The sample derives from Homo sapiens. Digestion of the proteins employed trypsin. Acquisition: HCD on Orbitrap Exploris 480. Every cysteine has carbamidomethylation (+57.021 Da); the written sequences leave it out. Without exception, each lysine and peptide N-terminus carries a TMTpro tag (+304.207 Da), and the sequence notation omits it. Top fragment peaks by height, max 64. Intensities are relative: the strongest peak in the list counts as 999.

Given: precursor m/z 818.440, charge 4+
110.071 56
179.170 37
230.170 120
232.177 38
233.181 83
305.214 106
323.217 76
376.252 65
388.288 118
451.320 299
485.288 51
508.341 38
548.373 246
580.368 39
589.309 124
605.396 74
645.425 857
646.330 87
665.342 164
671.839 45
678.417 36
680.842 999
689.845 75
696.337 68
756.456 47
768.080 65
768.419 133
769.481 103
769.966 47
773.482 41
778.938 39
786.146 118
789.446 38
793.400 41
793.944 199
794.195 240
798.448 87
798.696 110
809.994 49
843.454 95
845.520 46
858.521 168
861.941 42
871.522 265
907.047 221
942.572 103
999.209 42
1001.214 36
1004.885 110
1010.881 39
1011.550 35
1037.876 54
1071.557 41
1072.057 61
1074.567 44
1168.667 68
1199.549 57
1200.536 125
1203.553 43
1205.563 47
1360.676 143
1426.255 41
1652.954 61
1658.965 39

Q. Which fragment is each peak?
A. 305.214 cleaved tag; 323.217 y3++; 376.252 b1; 451.320 y1; 548.373 y2; 589.309 b8++; 645.425 y3; 646.330 b9++; 665.342 b4; 680.842 b10-H3PO4++; 756.456 y4-H2O; 793.400 b5; 793.944 parent-H3PO4++++; 794.195 parent-H3PO4++++ M+1; 809.994 y9++; 845.520 PPAFK internal; 858.521 y10++; 861.941 b14-H3PO4++; 871.522 y5; 907.047 y11++; 942.572 PPPAFK internal; 1360.676 b10-H3PO4

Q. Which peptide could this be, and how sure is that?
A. ASSDQLRDNS[Phospho]PPPAFKPEPPK (prob. 99%)